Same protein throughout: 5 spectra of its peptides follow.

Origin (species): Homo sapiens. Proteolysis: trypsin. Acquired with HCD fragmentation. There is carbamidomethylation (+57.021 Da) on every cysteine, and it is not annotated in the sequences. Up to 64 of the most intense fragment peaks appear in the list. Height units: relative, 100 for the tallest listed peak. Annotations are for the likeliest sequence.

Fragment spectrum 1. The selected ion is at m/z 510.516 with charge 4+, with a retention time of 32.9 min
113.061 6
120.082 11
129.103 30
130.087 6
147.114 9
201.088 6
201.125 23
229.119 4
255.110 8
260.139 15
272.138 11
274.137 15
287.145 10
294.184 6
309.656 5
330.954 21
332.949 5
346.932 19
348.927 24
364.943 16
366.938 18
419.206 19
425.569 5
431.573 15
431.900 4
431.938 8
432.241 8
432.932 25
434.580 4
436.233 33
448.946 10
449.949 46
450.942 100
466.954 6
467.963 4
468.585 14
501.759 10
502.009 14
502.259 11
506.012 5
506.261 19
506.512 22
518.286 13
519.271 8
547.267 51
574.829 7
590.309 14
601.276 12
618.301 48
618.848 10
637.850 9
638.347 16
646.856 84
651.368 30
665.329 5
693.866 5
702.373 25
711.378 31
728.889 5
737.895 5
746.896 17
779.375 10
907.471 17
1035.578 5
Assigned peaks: 120.082 immonium F, 129.103 y1-H2O, 130.087 y1-NH3, 147.114 y1, 201.088 internal AE, 201.125 internal SL, 255.110 b2-NH3, 272.138 b2, 274.137 b4 2+, 294.184 y2, 309.656 b5 2+, 419.206 b3, 431.573 y11 3+, 432.241 internal RFQ, 506.012 precursor-H2O 4+, 506.261 precursor-NH3 4+, 506.512 precursor-NH3 4+ iso1, 518.286 y8 2+, 519.271 a4, 547.267 b4, 574.829 y9 2+, 590.309 a5, 601.276 b5-NH3, 618.301 b5, 637.850 y11-H2O 2+, 638.347 y11-NH3 2+, 646.856 y11 2+, 665.329 y5, 702.373 y12-H2O 2+, 711.378 y12 2+, 737.895 y13-H2O 2+, 746.896 y13 2+, 779.375 y6, 907.471 y7
Likeliest peptide: DRFQAEGSLKKNEQNFK
Estimated confidence: very high

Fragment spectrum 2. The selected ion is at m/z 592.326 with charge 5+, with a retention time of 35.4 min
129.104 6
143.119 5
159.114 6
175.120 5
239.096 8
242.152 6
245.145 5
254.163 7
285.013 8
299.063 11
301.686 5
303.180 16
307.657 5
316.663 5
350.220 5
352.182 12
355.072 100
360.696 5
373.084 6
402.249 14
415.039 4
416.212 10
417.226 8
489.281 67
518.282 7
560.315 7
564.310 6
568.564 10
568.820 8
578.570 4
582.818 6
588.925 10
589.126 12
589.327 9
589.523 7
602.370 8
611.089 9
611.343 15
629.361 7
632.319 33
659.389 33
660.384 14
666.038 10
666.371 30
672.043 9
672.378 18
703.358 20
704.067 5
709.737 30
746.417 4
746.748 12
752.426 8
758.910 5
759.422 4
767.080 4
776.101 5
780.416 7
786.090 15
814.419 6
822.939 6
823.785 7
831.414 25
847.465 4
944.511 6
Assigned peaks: 175.120 y1, 242.152 internal QI, 245.145 y4 2+, 254.163 b2, 301.686 y5 2+, 303.180 y2, 307.657 b5-H2O 2+, 316.663 b5 2+, 352.182 b6 2+, 402.249 y3, 416.212 b7 2+, 417.226 b3, 489.281 y4, 518.282 b4, 588.925 precursor-NH3 5+, 589.126 precursor-NH3 5+ iso1, 589.327 precursor-NH3 5+ iso2, 589.523 precursor-NH3 5+ iso3, 602.370 y5, 629.361 y18 3+, 632.319 b5, 659.389 y6, 672.043 y19 3+, 672.378 y19 3+ iso1, 703.358 b6, 709.737 y20 3+, 752.426 y21 3+, 758.910 y15 2+, 767.080 b21 3+, 776.101 y22 3+, 786.090 b22 3+, 822.939 y16 2+, 823.785 b23 3+, 831.414 b7, 944.511 b8
Likeliest peptide: RPYTNAQIQIKQGKDGKEGSVGLSVQR
Estimated confidence: very high

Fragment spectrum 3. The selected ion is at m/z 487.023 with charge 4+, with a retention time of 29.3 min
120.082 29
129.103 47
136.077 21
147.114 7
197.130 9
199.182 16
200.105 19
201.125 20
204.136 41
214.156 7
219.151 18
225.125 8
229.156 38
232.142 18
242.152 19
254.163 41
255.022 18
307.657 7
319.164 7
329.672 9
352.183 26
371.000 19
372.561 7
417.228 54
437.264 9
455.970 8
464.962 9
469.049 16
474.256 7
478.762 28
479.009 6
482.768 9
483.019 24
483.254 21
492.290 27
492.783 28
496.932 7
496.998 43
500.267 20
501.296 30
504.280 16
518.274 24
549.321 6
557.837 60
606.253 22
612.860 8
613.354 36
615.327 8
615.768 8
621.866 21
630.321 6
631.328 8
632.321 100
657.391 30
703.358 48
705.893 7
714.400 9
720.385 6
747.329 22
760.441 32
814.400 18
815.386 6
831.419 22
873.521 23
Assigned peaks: 129.103 y1-H2O, 136.077 immonium Y, 147.114 y1, 200.105 internal AQ, 204.136 y2, 214.156 internal QI-CO, 242.152 internal QI, 254.163 b2, 307.657 b5-H2O 2+, 319.164 y3, 352.183 b6 2+, 417.228 b3, 437.264 y8 2+, 482.768 precursor-NH3 4+, 492.290 y9-H2O 2+, 492.783 y9-NH3 2+, 500.267 b4-H2O, 501.296 y9 2+, 504.280 y5, 518.274 b4, 549.321 y10-NH3 2+, 557.837 y10 2+, 612.860 y11-H2O 2+, 613.354 y11-NH3 2+, 621.866 y11 2+, 632.321 b5, 657.391 y12 2+, 703.358 b6, 705.893 y13-NH3 2+, 714.400 y13 2+, 760.441 y7, 814.400 b7-NH3, 831.419 b7, 873.521 y8
Likeliest peptide: RPYTNAQIQIKQGKDGK
Estimated confidence: very high

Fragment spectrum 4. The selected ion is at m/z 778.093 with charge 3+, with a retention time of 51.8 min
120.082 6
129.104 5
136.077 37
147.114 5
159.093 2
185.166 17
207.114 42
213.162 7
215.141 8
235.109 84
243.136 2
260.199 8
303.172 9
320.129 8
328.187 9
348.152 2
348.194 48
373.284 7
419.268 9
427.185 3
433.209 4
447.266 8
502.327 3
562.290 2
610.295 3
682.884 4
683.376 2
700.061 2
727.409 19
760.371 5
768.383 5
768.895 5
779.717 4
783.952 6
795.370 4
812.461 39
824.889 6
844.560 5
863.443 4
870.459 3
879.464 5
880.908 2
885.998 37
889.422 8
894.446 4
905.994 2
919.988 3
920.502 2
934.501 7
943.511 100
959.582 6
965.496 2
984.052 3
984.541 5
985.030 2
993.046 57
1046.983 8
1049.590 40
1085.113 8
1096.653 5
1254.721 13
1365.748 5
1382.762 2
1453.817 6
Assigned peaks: 120.082 immonium F, 129.104 y1-H2O, 136.077 immonium Y, 147.114 y1, 185.166 internal LV-CO, 207.114 a2, 213.162 internal LV, 215.141 internal IE-CO, 235.109 b2, 243.136 internal IE, 260.199 y2, 320.129 internal DFG, 328.187 internal LVD, 348.194 b3, 373.284 y3, 419.268 a4, 433.209 internal DFGL, 447.266 b4, 502.327 y4, 562.290 b5, 682.884 y12-H2O 2+, 683.376 y12-NH3 2+, 700.061 y19 3+, 727.409 y13 2+, 783.952 y14 2+, 812.461 y15 2+, 844.560 y7, 879.464 b8, 885.998 y16 2+, 934.501 y17-H2O 2+, 943.511 y17 2+, 959.582 y8, 984.052 y18-H2O 2+, 984.541 y18-NH3 2+, 993.046 y18 2+, 1049.590 y19 2+, 1085.113 y20 2+, 1096.653 y9, 1254.721 y11, 1365.748 y12-NH3, 1382.762 y12, 1453.817 y13
Likeliest peptide: YALVDFGLAQGTHDTKIELLK
Estimated confidence: very high

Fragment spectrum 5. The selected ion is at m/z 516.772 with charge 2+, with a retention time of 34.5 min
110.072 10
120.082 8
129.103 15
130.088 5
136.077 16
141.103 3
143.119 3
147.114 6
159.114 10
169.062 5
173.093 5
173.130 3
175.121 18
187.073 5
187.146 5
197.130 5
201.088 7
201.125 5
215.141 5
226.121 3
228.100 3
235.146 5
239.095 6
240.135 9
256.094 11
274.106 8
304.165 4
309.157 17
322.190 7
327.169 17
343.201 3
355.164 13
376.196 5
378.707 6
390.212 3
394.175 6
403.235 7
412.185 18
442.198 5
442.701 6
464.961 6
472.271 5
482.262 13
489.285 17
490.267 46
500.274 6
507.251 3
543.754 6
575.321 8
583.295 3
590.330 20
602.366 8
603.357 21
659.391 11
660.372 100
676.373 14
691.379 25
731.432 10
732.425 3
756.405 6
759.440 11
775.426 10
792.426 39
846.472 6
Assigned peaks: 169.062 b2-H2O, 175.121 y1, 187.073 b2, 256.094 b3-H2O, 274.106 b3, 304.165 y2, 355.164 b4-H2O, 403.235 y3, 412.185 b5-H2O, 490.267 y4, 603.357 y5, 660.372 y6, 759.440 y7, 846.472 y8
Likeliest peptide: EGSVGLSVQ[Deamidated]R
Estimated confidence: very high

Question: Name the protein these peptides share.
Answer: Cell division cycle 7-related protein kinase (CDC7, O00311).

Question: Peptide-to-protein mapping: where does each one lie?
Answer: DRFQAEGSLKKNEQNFK (20-36), YALVDFGLAQGTHDTKIELLK (192-212), RPYTNAQIQIKQGKDGK (258-274), RPYTNAQIQIKQGKDGKEGSVGLSVQR (258-284), EGSVGLSVQR (275-284).

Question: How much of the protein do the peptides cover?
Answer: Residues covered: 65; residues in the protein: 574; coverage: 11%.